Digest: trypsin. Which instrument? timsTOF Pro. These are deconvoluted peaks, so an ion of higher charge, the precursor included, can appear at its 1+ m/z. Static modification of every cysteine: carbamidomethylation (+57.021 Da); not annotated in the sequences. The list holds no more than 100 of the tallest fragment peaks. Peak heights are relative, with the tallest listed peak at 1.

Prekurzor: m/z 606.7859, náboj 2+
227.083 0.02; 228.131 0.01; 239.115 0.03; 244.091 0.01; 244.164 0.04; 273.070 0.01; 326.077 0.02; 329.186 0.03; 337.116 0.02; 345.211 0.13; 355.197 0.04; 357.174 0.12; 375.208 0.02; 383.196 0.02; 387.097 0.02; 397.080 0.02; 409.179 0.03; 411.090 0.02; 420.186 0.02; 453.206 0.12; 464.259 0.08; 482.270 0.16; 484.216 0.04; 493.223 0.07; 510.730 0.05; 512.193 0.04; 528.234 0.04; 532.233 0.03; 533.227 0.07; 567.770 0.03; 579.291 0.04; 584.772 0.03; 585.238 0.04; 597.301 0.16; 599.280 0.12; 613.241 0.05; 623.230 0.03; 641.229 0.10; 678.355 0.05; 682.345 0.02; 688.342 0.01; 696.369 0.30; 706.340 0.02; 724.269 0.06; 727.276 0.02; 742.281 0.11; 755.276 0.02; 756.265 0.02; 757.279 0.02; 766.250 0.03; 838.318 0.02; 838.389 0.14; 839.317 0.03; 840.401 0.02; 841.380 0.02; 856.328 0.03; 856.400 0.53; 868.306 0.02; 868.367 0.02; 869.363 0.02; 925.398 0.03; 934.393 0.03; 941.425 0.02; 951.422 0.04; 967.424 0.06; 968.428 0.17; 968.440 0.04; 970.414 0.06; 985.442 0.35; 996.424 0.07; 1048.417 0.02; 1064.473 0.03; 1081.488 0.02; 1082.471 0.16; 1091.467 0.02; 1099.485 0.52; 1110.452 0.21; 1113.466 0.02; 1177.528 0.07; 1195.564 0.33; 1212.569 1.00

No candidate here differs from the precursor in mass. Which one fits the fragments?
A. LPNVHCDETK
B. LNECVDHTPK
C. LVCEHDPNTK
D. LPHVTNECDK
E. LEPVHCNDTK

B, namely LNECVDHTPK. Matches (b and y ions) = 1 for A, 12 for B, 2 for C, 2 for D and 1 for E.

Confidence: confident, 99%
Peak annotations: 228.13 = b2 | 239.12 = int HT | 244.09 = int NE | 244.16 = y2 | 329.19 = a3 | 345.21 = y3 | 357.17 = b3 | 420.19 = y7-NH3^2+ | 453.21 = int VDHT | 464.26 = y4-H2O | 482.27 = y4 | 484.22 = y8-H2O^2+ | 493.22 = y8^2+ | 512.19 = int CVDH | 579.29 = y5-H2O | 597.30 = y5 | 678.36 = y6-H2O | 696.37 = y6 | 838.39 = y7-H2O | 856.40 = y7 | 868.37 = b7 | 869.36 = b7 isotope | 967.42 = y8-H2O | 968.43 = y8-NH3 | 985.44 = y8 | 1081.49 = y9-H2O | 1082.47 = y9-NH3 | 1099.49 = y9 | 1212.57 = prec